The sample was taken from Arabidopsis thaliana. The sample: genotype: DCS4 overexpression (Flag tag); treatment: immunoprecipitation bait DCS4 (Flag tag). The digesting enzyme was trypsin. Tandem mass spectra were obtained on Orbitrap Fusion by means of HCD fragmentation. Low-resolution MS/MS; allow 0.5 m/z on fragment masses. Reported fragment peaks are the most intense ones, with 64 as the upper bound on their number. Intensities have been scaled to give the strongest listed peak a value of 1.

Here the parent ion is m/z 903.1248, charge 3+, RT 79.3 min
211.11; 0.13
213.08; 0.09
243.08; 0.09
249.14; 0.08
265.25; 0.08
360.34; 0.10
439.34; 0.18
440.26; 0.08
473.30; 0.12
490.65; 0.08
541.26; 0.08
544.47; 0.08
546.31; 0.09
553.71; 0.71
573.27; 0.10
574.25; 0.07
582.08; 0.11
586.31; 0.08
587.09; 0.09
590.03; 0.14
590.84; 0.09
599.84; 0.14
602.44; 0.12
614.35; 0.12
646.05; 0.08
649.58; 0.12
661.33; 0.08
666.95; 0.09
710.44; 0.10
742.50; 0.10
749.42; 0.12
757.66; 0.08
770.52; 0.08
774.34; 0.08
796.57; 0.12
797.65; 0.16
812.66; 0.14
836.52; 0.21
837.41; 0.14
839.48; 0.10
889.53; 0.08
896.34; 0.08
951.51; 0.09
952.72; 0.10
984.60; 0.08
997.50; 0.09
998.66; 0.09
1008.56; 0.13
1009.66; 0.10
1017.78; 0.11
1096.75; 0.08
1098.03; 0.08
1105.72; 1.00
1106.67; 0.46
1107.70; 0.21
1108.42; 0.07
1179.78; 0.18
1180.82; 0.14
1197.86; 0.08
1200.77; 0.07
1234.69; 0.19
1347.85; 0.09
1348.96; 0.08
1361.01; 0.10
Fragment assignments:
360.34 y3+
439.34 b4+
473.30 y4+
553.71 y10++
602.44 y5+
649.58 b6+
749.42 y6+
796.57 b7+
797.65 y14-H2O++
836.52 y7+
837.41 y7+ 13C
951.51 y8+
997.50 b9+
1008.56 y9+
1096.75 b10+
1105.72 y10+
1106.67 y10+ 13C
1179.78 b11-H2O+
1180.82 b11-H2O+ 13C
1197.86 b11+
1234.69 y11+
1347.85 y12+
1348.96 y12+ 13C
Putative IDs: {"PLLDPLFSNVTYLEPGDSFELNAR": "99%"}
Formula: C124H187N29O39; Theoretical neutral mass: 2706.3541 Da; Error: -0.6 ppm; Intensity explained: 55%; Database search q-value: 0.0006; Neutral mass: 2706.353 Da; Residues whose order the peaks leave open: P1-D4, P5-L6, S8-N9, N22-R24